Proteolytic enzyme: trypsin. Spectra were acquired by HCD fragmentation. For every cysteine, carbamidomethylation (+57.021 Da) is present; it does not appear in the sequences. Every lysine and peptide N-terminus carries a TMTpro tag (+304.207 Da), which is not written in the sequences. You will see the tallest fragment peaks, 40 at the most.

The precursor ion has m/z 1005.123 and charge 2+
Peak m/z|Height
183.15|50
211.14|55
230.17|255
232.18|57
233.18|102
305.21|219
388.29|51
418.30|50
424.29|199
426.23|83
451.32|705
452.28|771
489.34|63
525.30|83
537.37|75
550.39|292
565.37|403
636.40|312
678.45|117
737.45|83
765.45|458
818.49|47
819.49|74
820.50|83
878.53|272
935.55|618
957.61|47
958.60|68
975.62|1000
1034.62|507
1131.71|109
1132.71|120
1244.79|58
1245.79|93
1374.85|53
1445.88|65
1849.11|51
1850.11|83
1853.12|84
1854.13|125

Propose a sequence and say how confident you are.
FIAELGVPLSQVK [99%]

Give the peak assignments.
- int(PL-CO), 183.15
- int(PL), 211.14
- tag ion, 305.21
- a1, 424.29
- int(PLSQ), 426.23
- y1, 451.32
- b1, 452.28
- int(PLSQV), 525.30
- a2, 537.37
- y2, 550.39
- b2, 565.37
- b3, 636.40
- y3, 678.45
- a4, 737.45
- b4, 765.45
- b5, 878.53
- b6, 935.55
- y6-H2O, 957.61
- y6-NH3, 958.60
- y6, 975.62
- b7, 1034.62
- y8, 1131.71
- y8 13C, 1132.71
- y9, 1244.79

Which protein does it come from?
Transcriptional regulator Kaiso (ZBTB33, Q86T24, Homo sapiens), residues 112 to 124.